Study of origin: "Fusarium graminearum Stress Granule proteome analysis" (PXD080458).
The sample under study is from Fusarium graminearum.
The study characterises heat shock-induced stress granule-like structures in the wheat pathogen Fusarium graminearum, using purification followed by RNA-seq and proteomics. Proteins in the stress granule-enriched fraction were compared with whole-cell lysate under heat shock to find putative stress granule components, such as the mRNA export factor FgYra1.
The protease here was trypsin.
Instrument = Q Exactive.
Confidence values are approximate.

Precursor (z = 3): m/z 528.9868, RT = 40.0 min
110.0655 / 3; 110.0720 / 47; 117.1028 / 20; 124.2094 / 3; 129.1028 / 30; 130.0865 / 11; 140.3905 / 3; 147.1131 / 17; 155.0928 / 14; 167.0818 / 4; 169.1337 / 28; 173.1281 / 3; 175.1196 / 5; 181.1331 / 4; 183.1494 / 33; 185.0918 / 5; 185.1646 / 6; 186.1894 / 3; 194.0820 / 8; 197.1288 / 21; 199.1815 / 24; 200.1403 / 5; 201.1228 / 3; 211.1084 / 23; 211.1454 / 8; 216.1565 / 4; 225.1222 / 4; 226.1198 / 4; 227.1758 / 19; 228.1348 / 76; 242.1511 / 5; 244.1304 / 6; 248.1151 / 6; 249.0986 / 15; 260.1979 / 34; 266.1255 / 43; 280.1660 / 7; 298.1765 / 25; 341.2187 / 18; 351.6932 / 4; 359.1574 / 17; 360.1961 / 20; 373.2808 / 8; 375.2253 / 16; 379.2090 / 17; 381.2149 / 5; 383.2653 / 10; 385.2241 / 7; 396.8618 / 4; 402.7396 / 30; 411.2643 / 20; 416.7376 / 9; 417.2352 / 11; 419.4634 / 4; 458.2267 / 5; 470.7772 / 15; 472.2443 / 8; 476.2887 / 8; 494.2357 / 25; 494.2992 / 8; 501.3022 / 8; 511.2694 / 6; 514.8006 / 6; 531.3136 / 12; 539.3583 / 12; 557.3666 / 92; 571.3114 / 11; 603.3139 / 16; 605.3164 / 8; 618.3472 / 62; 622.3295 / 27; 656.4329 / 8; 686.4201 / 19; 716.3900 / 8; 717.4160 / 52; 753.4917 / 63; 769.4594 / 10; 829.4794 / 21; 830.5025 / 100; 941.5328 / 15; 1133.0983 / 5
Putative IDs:
1) HQIDKPIPVPSLIK, 0.99
Formula: C74H125N19O19
Calculated mass: 1583.9399 Da
Precursor mass error: -0.8 ppm
Explained intensity: 38%
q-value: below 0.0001
Source protein: End binding 1 protein (FUG_LOCUS103818, A0A1B0P444)
Location: 72-85
Observed mass: 1583.939 Da
Order not shown by the fragments: H1-Q2, P10-S11
What each peak is:
  147.1131 y(1)
  260.1979 y(2)
  373.2808 y(3)
  557.3666 y(5)
  656.4329 y(6)
  753.4917 y(7)
  266.1255 b(2)
  379.2090 b(3)
  494.2357 b(4)
  622.3295 b(5)
  360.1961 b(6)^2
  416.7376 b(7)^2
  514.8006 b(9)^2
  129.1028 y(1)-H2O
  130.0865 y(1)-NH3
  539.3583 y(5)-H2O
  248.1151 b(2)-H2O
  249.0986 b(2)-NH3
  280.1660 PSL-H2O internal
  298.1765 PSL internal
  381.2149 PVPS internal
  494.2992 PVPSL internal
  110.0720 immonium H